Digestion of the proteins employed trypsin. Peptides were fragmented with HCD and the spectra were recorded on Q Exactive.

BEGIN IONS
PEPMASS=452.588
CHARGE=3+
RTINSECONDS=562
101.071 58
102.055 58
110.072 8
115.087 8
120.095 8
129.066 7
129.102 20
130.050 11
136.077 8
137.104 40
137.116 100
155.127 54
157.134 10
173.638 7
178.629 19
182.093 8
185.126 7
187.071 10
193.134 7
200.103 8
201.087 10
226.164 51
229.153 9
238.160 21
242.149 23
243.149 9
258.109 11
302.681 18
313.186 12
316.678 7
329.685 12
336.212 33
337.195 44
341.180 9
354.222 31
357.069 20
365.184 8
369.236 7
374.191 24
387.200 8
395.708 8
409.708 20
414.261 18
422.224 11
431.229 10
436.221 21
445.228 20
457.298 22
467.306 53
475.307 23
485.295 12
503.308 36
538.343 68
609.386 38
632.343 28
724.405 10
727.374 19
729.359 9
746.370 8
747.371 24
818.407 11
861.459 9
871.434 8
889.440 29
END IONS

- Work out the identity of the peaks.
  imm Q	101.071
imm E	102.055
y_1-H2O	137.116
y_1	155.127
b_3-H2O 2+	178.629
int(DA)	187.071
int(QA)	200.103
int(AE)	201.087
y_2	226.164
int(LQ)	242.149
b_4-H2O 2+	243.149
int(DAA)	258.109
int(ALQ)	313.186
b_5 2+	316.678
y_3-H2O	336.212
y_3-NH3	337.195
y_3	354.222
b_6-H2O 2+	365.184
b_6 2+	374.191
b_7 2+	409.708
b_8-H2O 2+	436.221
b_8 2+	445.228
y_4	467.306
a_4	475.307
b_4-H2O	485.295
b_4	503.308
y_5	538.343
y_6	609.386
b_5	632.343
y_7	724.405
b_6-H2O	729.359
b_6	747.371
b_7	818.407
a_8	861.459
b_8-H2O	871.434
b_8	889.440

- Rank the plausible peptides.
  R(+10.01)K(+8.01)AEEDAALQAK(+8.01), confident

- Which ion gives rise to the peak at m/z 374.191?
  The ion b_6 2+ gives the peak at m/z 374.191; it corresponds to the first 6 residues (RKAEED), charge 2+.